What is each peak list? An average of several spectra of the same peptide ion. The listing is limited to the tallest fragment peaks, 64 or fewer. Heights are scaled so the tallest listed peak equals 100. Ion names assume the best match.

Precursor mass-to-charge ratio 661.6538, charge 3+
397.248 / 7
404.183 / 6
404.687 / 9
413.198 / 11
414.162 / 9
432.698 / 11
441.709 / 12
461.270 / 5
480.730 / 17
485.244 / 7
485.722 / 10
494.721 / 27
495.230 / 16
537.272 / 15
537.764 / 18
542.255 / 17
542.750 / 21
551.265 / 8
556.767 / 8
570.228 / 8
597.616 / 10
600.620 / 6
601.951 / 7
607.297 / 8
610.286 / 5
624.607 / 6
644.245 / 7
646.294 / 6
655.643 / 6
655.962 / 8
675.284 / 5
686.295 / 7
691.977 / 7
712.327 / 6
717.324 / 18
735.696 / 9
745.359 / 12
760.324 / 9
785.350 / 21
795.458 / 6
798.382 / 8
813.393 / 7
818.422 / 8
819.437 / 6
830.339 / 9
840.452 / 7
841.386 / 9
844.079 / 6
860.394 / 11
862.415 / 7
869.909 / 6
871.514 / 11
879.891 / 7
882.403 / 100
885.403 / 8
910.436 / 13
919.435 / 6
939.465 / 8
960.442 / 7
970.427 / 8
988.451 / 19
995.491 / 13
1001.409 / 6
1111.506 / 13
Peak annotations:
y(4) 570.23
y(6) 785.35
y(7) 882.40
y(7)^2 441.71
y(8) 995.49
y(15)^2 910.44
y(15)^3 607.30
b(7) 860.39
b(8) 988.45
b(8)^2 494.72
b(9)^2 551.27
y(7)-18^2 432.70
b(8)-18 970.43
b(8)-18^2 485.72
b(9)-18^2 542.26
b(9)-17^2 542.75
a(8) 960.44
precursor-18^3 655.64
precursor-17^3 655.96
int. PFEHV 610.29
int. PSKPFC(cam) 717.32
b(8)^2 isotope 495.23
Plausible peptides:
1. YPFEHVSQLPSKPFC(cam)F (90%)
PTMs: carbamidomethylation on C15
Theoretical neutral mass: 1981.9397 Da
Explained intensity: 51%
Cleavages seen: 6 of 15

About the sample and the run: organism=Zea mays. Note that fragmentation was by CID.